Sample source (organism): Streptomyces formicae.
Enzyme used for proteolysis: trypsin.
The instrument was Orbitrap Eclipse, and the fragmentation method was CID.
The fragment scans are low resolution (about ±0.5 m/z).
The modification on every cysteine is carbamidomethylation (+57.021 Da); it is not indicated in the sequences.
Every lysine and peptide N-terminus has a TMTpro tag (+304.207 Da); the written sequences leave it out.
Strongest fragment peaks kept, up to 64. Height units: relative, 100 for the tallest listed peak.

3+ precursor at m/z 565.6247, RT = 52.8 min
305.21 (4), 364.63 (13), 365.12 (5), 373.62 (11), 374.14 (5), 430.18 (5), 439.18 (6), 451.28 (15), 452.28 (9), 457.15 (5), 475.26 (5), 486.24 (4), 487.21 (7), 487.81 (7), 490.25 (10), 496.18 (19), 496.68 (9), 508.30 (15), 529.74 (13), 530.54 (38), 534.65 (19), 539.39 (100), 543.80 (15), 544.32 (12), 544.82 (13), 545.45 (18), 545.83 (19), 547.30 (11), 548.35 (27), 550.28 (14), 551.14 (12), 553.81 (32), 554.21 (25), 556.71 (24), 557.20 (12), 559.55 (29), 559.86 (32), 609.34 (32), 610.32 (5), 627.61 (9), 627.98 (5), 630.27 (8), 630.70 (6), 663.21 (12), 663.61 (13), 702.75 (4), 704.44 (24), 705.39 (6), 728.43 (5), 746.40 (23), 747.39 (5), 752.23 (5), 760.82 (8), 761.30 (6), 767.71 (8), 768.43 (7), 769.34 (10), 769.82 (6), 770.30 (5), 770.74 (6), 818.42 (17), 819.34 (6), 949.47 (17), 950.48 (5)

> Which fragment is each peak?
508.30 y4; 609.34 y5 +T; 305.21 y5^2+; 746.40 y6 +H; 373.62 y6^2+; 439.18 y7^2+ +M; 496.18 y8^2+ +N; 553.81 y9^2+ +D; 490.25 b2 +AN; 704.44 b4 +VD; 818.42 b5 +N; 949.47 b6 +M; 475.26 b6^2+; 543.80 b7^2+ +H; 760.82 b11^2+; 728.43 y6-H2O; 559.86 precursor-H2O^3+; 610.32 y5 13C; 705.39 b4 13C; 747.39 y6 13C; 819.34 b5 13C; 950.48 b6 13C

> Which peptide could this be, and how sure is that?
ANVDNMHTSFVR
Conf.: high

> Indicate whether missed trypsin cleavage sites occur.
None present.

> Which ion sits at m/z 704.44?
At m/z 704.44 the ion is b4, which denotes the first 4 residues (ANVD), charge 1+.

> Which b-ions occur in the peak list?
b2, b4, b5, b6, b7 and b11.

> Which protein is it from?
Oligopeptide ABC transporter, periplasmic oligopeptide-binding protein OppA (KY5_5630, A0A291QGG7), residues 316 to 327.